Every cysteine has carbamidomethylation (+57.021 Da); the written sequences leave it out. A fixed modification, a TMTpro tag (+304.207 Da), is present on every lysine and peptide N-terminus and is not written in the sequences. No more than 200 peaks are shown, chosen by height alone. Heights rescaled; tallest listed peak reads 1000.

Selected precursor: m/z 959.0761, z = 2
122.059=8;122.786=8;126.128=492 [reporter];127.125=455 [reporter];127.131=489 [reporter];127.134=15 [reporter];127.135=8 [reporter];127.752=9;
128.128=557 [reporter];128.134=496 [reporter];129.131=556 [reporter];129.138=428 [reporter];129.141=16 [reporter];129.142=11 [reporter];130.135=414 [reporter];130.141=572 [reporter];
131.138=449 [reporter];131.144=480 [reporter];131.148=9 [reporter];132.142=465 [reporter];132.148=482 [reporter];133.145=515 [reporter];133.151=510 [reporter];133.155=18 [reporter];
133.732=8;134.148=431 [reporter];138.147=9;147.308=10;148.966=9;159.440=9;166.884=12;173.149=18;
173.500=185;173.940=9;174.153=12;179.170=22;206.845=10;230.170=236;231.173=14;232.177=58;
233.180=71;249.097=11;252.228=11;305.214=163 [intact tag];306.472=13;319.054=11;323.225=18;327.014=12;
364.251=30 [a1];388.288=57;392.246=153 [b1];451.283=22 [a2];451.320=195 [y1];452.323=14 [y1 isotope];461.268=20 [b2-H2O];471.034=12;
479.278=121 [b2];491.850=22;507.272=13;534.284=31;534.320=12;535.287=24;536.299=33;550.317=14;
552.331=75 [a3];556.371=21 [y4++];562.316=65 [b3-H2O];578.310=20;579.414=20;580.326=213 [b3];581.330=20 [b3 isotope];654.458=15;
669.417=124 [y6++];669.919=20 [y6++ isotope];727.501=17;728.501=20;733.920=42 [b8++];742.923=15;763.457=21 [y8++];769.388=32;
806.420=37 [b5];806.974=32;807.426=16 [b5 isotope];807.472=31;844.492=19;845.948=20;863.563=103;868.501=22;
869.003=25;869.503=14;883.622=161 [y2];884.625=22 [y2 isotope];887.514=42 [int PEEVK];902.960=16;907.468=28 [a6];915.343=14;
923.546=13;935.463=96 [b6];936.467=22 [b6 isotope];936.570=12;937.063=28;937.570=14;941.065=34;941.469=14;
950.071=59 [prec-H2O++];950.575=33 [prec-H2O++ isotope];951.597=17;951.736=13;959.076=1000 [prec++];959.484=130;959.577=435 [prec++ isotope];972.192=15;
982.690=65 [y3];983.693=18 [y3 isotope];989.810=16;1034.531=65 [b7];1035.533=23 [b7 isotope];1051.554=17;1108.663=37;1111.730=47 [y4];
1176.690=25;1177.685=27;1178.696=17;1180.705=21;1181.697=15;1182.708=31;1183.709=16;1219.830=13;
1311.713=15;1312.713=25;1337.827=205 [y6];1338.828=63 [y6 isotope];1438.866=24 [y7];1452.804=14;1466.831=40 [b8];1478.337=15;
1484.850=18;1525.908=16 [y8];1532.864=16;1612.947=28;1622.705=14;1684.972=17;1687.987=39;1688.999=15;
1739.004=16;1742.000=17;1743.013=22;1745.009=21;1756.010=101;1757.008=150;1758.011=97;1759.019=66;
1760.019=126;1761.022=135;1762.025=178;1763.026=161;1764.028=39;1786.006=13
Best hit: SSTPEEVKK (almost certain)
Modified residues: only the fixed ones
Chemical formula: C66[13C]21H148N14[15N]6O26
Calculated monoisotopic mass: 1916.1400 Da
Precursor mass error: -1.2 ppm
Share of listed intensity explained: 78%
Cleavages seen: 7 of 8
Precursor neutral mass: 1916.138 Da

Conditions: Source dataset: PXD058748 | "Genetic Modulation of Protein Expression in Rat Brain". The biological source of the sample is Rattus norvegicus. Sample conditions: material: whole brain. Proteins were cut into peptides with trypsin. Tandem mass spectra were obtained on Orbitrap Fusion by means of HCD fragmentation.